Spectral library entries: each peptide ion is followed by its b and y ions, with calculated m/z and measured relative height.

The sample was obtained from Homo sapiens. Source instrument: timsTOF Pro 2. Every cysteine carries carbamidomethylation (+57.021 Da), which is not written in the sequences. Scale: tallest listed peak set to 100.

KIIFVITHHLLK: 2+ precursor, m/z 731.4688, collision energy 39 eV
- 355.270|50 (b3+)
- 502.339|49 (b4+)
- 510.340|100 (y4+)
- 601.407|43 (b5+)
- 647.399|35 (y5+)
- 714.491|54 (b6+)
- 748.446|65 (y6+)
- 815.539|24 (b7+)
- 861.531|49 (y7+)
- 952.598|34 (b8+)
- 960.599|52 (y8+)
- 1089.657|29 (b9+)
- 1107.667|57 (y9+)
- 1202.741|35 (b10+)
- 1220.751|20 (y10+)
- 1315.825|7 (b11+)

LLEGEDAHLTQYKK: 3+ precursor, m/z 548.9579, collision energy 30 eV
- 275.208|21 (y2+)
- 438.271|15 (y3+)
- 459.264|26 (y7++)
- 552.296|9 (y9++)
- 566.330|11 (y4+)
- 616.817|23 (y10++)
- 645.328|38 (y11++)
- 657.309|16 (b6+)
- 667.377|22 (y5+)
- 709.849|100 (y12++)
- 749.880|13 (b13++)
- 766.391|40 (y13++)
- 780.461|22 (y6+)
- 865.405|13 (b8+)
- 917.520|10 (y7+)
- 988.557|20 (y8+)
- 1289.648|20 (y11+)

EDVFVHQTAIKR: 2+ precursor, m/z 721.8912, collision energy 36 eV
- 303.214|31 (y2+)
- 344.145|43 (b3+)
- 487.335|28 (y4+)
- 491.214|22 (b4+)
- 588.383|48 (y5+)
- 590.282|41 (b5+)
- 716.441|72 (y6+)
- 727.341|43 (b6+)
- 853.500|100 (y7+)
- 855.400|27 (b7+)
- 952.569|48 (y8+)
- 956.447|62 (b8+)
- 1027.484|34 (b9+)
- 1099.637|31 (y9+)
- 1140.568|47 (b10+)
- 1268.663|17 (b11+)

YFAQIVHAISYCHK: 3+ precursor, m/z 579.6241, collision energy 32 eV
- 284.172|44 (y2+)
- 311.139|53 (b2+)
- 382.176|30 (b3+)
- 508.243|100 (y8++)
- 607.266|24 (y4+)
- 614.319|31 (y10++)
- 623.319|18 (b5+)
- 678.348|29 (y11++)
- 694.298|49 (y5+)
- 713.867|78 (y12++)
- 787.401|42 (y13++)
- 807.382|22 (y6+)
- 878.419|25 (y7+)
- 1015.478|53 (y8+)
- 1114.546|31 (y9+)
- 1227.630|24 (y10+)